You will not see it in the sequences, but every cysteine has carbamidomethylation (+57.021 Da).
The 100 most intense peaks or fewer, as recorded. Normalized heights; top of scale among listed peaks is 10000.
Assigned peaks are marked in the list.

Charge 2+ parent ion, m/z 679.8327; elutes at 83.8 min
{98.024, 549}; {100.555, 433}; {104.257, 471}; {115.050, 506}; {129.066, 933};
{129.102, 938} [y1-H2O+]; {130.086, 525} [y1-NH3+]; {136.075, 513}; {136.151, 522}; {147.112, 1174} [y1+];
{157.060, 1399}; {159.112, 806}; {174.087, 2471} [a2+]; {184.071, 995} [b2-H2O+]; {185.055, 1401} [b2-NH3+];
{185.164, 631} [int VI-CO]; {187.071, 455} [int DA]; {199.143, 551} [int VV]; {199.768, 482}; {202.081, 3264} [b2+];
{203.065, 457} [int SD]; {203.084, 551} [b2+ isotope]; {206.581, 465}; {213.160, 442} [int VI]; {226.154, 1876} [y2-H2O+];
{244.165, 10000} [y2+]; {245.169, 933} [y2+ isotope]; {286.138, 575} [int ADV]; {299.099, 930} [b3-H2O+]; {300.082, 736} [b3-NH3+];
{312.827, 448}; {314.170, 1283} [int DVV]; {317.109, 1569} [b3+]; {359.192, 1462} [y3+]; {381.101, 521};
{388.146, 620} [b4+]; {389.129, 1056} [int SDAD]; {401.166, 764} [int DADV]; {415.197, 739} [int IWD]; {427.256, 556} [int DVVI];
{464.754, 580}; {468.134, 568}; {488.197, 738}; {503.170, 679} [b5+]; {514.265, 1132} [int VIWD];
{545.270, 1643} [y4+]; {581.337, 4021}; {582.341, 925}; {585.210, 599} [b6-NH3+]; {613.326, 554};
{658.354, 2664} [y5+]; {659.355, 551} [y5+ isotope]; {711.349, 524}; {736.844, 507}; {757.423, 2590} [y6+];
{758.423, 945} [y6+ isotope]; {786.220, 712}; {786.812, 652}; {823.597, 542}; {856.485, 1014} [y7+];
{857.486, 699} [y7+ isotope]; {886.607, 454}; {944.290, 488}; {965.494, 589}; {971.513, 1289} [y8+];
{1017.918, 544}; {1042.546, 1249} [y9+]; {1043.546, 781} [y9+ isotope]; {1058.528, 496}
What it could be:
  NSDADVVIWDPK (99%)
Molecular formula: C60H91N15O21 | Calculated monoisotopic mass: 1357.6514 Da | Error: -0.4 ppm | Bond coverage: 10 of 11 | Stretches of unproven order: N1-S2

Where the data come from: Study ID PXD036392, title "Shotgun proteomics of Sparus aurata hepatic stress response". Organism of origin: Sparus aurata. Digestion was done with trypsin. Which instrument? Q Exactive.